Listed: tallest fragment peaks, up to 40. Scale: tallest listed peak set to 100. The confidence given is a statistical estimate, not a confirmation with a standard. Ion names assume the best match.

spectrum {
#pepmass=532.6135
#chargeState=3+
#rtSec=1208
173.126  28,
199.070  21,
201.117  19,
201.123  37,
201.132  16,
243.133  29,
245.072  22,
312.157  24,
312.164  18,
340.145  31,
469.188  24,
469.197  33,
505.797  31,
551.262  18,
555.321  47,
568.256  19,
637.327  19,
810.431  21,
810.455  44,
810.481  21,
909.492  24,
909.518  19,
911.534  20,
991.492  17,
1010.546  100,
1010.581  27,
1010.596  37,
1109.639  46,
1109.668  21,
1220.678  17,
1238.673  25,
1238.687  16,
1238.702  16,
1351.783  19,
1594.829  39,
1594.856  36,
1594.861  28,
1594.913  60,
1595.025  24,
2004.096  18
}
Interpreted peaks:
y7 810.455
y8 +V 909.518
y9 +T 1010.546
y9^2 505.797
y10 +V 1109.639
y10^2 555.321
y11 +E 1238.673
y12 +L 1351.783
b2 +ED 245.072
y11-H2O 1220.678
b3-H2O 340.145
b4-H2O 469.197
b5-H2O 568.256
int VT-CO 173.126
int VT 201.123
int LE 243.133
Interpretation: EDLEVTVADHIQKV - high
PTMs: none
Monoisotopic mass: 1594.8203 Da
Protein: Coatomer subunit gamma-1 (COPG1, Q9Y678)
Residues: 754-767
Species: Homo sapiens

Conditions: Organism of origin: Homo sapiens. The sample: run type: fraction series; strain: IHW09060; material: HLA-homozygous B lymphoblastoid cells; medium: RPMI with 15% fetal bovine serum and sodium pyruvate; extract: HLA-DQ-bound peptides (SPVL3 antibody affinity eluate); fraction: RP-HPLC fraction 21. No protease was used to prepare these peptides. Instrument for these spectra: TripleTOF 5600.